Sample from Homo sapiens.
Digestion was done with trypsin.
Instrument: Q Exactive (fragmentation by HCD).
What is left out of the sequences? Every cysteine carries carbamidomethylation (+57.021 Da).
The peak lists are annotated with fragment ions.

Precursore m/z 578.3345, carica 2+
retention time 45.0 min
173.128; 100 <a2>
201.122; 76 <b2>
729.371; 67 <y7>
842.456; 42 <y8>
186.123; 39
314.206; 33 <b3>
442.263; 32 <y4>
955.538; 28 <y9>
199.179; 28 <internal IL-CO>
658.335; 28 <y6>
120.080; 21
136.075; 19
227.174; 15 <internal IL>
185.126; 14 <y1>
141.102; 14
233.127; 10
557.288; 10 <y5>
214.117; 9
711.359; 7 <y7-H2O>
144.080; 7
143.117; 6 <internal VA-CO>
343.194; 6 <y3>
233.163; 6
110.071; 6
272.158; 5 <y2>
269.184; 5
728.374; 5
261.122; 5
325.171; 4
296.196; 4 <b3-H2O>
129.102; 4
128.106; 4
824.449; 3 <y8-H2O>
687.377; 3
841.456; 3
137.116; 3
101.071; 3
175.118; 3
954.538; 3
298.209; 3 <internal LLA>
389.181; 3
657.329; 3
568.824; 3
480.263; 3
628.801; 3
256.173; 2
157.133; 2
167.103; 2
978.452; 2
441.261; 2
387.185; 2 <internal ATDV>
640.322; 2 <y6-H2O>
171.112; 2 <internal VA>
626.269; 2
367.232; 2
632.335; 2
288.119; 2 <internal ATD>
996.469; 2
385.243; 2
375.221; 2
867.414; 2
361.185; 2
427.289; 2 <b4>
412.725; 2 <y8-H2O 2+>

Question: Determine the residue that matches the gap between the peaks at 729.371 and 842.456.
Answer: The separation is 113.085, consistent with leucine or isoleucine (L/I) at residue mass 113.084.

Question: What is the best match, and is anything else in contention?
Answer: SILLATDVASR(+10.01)
ID confidence: confident, 99%